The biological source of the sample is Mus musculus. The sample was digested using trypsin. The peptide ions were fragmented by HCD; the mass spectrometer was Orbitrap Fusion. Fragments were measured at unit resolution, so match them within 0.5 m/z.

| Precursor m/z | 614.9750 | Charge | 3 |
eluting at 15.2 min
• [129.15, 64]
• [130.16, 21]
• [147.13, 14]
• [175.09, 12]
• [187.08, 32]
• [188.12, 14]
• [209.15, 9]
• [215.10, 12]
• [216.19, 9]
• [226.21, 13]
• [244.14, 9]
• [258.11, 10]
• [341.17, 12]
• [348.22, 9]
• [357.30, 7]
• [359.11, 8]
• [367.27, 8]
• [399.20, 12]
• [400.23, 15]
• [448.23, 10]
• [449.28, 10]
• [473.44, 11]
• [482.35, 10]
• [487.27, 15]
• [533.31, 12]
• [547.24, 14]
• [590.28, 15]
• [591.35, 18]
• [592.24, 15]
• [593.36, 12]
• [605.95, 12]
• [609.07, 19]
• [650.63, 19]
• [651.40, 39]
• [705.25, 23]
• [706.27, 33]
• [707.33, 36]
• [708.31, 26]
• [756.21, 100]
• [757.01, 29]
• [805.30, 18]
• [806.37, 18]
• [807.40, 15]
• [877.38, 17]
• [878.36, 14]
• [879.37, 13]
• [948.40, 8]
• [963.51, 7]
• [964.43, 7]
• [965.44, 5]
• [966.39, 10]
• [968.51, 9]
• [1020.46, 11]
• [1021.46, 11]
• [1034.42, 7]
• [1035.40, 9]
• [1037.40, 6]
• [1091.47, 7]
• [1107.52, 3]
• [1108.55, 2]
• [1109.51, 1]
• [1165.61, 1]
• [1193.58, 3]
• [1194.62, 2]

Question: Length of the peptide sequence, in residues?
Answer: It has 17 residues.

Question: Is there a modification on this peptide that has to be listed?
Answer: Nope.

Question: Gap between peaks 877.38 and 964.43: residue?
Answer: The residue mass of serine (S) is 87.03, which matches the gap of 87.05.

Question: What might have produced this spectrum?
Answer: RMATFGSAGSINYPDKK
P(correct): 99%

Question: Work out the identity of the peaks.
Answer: 129.15 = a1 or y1-H2O; 609.07 = prec-H2O+++; 877.38 = y7; 590.28 = y11++ or b5-NH3; 487.27 = y4; 147.13 = y1; 547.24 = y10++; 341.17 = b3-H2O or y9+++; 258.11 = y2-NH3; 966.39 = b10; 244.14 = y4++; 948.40 = b10-H2O; 359.11 = b3; 964.43 = y8; 965.44 = y8 M+1; 1193.58 = b12; 1194.62 = b12 M+1

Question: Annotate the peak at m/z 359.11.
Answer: At m/z 359.11: b3, corresponding to the first 3 residues (RMA), charge 1+.

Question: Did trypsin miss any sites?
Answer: 2 skipped, after R1 and K16.